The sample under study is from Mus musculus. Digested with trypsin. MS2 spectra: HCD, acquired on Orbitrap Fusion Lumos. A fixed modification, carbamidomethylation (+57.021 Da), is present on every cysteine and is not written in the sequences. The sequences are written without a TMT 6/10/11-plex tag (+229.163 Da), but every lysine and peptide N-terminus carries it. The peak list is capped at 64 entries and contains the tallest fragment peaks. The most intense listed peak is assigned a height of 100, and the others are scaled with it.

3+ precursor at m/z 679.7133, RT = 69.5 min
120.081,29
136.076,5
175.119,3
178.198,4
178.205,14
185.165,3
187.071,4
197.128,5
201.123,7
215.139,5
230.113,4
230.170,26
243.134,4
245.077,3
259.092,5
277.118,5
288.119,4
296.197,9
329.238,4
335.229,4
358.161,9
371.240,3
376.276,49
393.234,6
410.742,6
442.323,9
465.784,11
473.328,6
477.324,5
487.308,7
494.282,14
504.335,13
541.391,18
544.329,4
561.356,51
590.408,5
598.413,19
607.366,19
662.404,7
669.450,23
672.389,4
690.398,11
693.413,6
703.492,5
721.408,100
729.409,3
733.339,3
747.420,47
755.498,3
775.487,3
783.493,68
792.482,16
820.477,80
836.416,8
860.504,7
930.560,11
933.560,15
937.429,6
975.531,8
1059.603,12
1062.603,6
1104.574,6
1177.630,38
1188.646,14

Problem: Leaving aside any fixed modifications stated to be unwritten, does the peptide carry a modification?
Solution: No, none.

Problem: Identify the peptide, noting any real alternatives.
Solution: YTLNVLEDLGEGQK (prob. 0.99)

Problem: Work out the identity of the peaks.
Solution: 136.08 -> Y immonium | 187.07 -> internal GE | 197.13 -> internal TL-H2O | 215.14 -> internal TL | 230.17 -> cleaved tag | 243.13 -> internal LE | 245.08 -> internal ED | 358.16 -> internal LED | 376.28 -> y1 | 393.23 -> b1 | 487.31 -> y2-NH3 | 494.28 -> b2 | 504.34 -> y2 | 544.33 -> y3-NH3 | 561.36 -> y3 | 607.37 -> b3 | 672.39 -> y4-H2O | 690.40 -> y4 | 693.41 -> a4 | 721.41 -> b4 | 729.41 -> y5-H2O | 747.42 -> y5 | 792.48 -> a5 | 820.48 -> b5 | 860.50 -> y6 | 933.56 -> b6 | 975.53 -> y7 | 1062.60 -> b7 | 1104.57 -> y8 | 1177.63 -> b8

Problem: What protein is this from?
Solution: Plastin-3 (Pls3, Q99K51), residues 505 to 518.

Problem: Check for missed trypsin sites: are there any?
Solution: None.

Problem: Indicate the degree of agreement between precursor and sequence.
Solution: The m/z calculates to 679.7138, so the error is -0.7 ppm.